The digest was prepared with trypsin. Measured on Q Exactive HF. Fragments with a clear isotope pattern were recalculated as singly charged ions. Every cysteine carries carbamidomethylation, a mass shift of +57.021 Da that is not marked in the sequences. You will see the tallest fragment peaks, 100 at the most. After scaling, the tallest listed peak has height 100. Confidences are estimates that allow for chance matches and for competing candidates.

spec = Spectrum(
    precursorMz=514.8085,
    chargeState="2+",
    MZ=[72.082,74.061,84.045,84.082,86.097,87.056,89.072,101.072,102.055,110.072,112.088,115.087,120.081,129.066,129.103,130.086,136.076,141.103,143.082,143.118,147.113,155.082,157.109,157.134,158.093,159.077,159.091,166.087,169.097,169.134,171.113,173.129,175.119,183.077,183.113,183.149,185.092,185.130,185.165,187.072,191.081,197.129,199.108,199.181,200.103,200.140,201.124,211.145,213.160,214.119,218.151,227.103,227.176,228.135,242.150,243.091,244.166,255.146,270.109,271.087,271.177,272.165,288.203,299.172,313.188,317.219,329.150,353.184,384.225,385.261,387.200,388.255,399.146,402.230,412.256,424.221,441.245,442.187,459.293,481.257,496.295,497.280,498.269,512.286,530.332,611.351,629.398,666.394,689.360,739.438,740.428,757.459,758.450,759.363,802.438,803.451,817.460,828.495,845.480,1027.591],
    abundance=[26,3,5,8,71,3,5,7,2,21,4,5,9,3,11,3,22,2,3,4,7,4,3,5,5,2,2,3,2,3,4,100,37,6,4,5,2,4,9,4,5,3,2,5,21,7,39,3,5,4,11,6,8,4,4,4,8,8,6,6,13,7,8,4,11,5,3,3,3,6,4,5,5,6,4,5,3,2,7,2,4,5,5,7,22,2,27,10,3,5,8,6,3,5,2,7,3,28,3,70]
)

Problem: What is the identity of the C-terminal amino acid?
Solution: Residue: lysine (K).

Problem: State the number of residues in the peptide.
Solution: 11 residues.

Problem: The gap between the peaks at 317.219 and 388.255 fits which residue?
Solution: Difference 71.036, in line with alanine (A) (residue mass 71.037).

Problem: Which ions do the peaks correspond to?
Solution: 147.113 y1, 218.151 y2, 317.219 y3, 388.255 y4, 459.293 y5, 530.332 y6, 629.398 y7, 757.459 y8, 828.495 y9, 201.124 b2, 272.165 b3, 129.103 y1-H2O, 130.086 y1-NH3, 200.140 y2-H2O, 740.428 y8-NH3, 183.113 b2-H2O, 173.129 a2, 244.166 a3, 115.087 internal-AA-CO, 143.082 internal-AA, 143.118 internal-VA-CO, 157.134 internal-IA-CO, 171.113 internal-VA, 185.130 internal-IA, 200.103 internal-AQ, 214.119 internal-AAA, 228.135 internal-QV, 242.150 internal-VAA, 299.172 internal-AQV, 313.188 internal-IAQ, 412.256 internal-IAQV, 72.082 Imm-V, 84.045 Imm-Q-NH3, 84.082 Imm-K-NH3, 86.097 Imm-L/I, 101.072 Imm-Q

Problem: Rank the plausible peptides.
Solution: SIAQVAAAVAK 99%

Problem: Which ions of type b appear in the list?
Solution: b2 and b3.

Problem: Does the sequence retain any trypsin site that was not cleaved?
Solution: None were missed.

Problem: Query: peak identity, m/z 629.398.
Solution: The ion y7 gives the peak at m/z 629.398; it corresponds to the last 7 residues (VAAAVAK), charge 1+.

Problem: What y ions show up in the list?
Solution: y1, y2, y3, y4, y5, y6, y7, y8 and y9.